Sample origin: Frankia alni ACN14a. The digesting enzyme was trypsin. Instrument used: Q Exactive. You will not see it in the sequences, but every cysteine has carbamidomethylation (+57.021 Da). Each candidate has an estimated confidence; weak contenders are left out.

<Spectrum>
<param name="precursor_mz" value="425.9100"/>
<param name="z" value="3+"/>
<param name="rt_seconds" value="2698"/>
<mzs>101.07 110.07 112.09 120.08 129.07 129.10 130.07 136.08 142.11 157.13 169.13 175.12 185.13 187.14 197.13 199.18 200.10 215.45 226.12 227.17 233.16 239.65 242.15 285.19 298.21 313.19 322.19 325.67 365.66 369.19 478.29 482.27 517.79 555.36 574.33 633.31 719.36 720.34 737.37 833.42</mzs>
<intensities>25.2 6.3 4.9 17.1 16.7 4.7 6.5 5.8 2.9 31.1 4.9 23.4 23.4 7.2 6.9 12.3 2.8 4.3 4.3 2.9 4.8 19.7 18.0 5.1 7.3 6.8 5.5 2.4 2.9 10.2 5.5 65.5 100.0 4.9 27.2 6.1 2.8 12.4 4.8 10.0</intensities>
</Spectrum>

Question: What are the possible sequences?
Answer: GALALLSGDRFR
ID confidence: 99%
Next best: nothing close

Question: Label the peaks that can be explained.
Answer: 517.79 y9²⁺; 482.27 y8²⁺; 157.13 int. AL-CO; 574.33 y10²⁺; 101.07 a2; 185.13 int. AL; 175.12 y1; 239.65 y3²⁺; 242.15 b3; 120.08 immonium F; 129.07 b2; 720.34 y6-NH3; 199.18 int. LL-CO; 369.19 y6²⁺; 833.42 y7-NH3; 298.21 int. LAL; 313.19 b4; 633.31 y5-NH3; 478.29 y3; 322.19 y2; 285.19 a4; 112.09 immonium R-NH3; 737.37 y6; 227.17 int. LL; 719.36 y6-H2O; 325.67 y5²⁺

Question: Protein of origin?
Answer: Glutathionylspermidine synthase pre-ATP-grasp-like domain-containing protein (FRAAL4656, Q0RGT8), residues 300 to 311.

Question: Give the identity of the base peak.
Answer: The ion at m/z 517.79 is y9²⁺, corresponding to the last 9 residues (ALLSGDRFR), charge 2+.

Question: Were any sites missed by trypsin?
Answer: 1 found, after R10.

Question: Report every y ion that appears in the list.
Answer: y1, y2, y3, y5, y6, y8, y9 and y10.